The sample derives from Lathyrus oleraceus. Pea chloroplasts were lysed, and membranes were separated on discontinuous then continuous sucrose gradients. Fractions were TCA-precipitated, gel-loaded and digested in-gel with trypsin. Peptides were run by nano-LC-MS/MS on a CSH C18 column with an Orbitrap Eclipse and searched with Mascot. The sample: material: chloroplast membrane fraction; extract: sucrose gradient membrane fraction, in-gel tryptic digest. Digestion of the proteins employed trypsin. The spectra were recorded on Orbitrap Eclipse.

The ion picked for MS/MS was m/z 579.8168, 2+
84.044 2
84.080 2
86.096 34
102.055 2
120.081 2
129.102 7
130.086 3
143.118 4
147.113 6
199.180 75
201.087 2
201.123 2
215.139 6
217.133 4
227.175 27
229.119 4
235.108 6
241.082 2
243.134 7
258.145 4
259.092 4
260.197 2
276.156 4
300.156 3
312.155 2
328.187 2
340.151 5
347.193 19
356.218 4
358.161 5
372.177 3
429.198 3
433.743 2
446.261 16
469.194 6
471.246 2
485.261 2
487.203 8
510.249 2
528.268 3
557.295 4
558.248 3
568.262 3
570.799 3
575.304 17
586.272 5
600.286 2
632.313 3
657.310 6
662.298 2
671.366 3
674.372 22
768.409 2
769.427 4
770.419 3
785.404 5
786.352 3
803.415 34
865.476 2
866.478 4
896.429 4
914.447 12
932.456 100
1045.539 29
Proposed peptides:
  ILEEVEVAEK: confident, 99%
Mods: none
Molecular formula: C51H87N11O19
Theoretical neutral mass: 1157.6180 Da
Explained intensity: 85%
Source protein: Photosystem II repair protein PSB27-H1, chloroplastic (KIW84_070972, A0A9D4VHL1)
Protein positions: 155-164
Taxon: Pisum sativum
Fragment annotation:
84.044 → imm(E-H2O)
84.080 → imm(K-NH3)
86.096 → imm(L/I)
102.055 → imm(E)
129.102 → y1-H2O+
130.086 → y1-NH3+
147.113 → y1+
199.180 → a2+
201.087 → internal AE
201.123 → internal EV-CO
215.139 → internal LE-CO
227.175 → b2+
229.119 → internal EV
241.082 → internal EE-H2O
243.134 → internal LE
258.145 → y2-H2O+
259.092 → internal EE
276.156 → y2+
300.156 → internal EVA
328.187 → internal VEV
340.151 → internal EEV-H2O
347.193 → y3+
356.218 → b3+
358.161 → internal EEV
372.177 → internal LEE
429.198 → internal EVAE
446.261 → y4+
471.246 → internal LEEV
485.261 → b4+
487.203 → internal EEVE
557.295 → y5-H2O+
575.304 → y5+
674.372 → y6+
785.404 → y7-H2O+
803.415 → y7+
914.447 → y8-H2O+
932.456 → y8+
1045.539 → y9+